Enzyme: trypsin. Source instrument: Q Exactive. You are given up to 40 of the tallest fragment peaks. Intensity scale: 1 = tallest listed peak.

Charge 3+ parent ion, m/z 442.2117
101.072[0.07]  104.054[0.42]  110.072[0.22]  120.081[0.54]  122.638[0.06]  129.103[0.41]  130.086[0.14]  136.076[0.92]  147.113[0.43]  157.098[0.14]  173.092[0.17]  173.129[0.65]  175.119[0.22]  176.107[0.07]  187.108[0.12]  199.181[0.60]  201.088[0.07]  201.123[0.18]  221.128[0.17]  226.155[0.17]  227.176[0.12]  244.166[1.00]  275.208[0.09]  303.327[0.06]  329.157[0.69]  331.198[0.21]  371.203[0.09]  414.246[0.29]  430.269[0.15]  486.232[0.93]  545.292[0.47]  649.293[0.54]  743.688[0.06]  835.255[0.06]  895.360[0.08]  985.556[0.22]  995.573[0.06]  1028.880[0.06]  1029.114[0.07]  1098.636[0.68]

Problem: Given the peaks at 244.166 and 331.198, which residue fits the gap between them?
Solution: The observed gap, 87.032, agrees with the residue mass of serine (S), 87.032.

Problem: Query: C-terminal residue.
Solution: Lysine (K)

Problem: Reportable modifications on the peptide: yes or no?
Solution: Yes, as follows: deamidation on N1.

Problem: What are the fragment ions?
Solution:
147.11  y1
244.17  y2
331.20  y3
430.27  y4
545.29  y5
371.20  b3
486.23  b4
649.29  b5
895.36  b7
129.10  y1-H2O
130.09  y1-NH3
226.16  y2-H2O
157.10  y3-H2O++
187.11  internal-VS
104.05  imm(M)
136.08  imm(Y)

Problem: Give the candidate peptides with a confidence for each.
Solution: N[+0.9840]RVDYMDVSPK, very high

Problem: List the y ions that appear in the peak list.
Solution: y1, y2, y3, y4 and y5.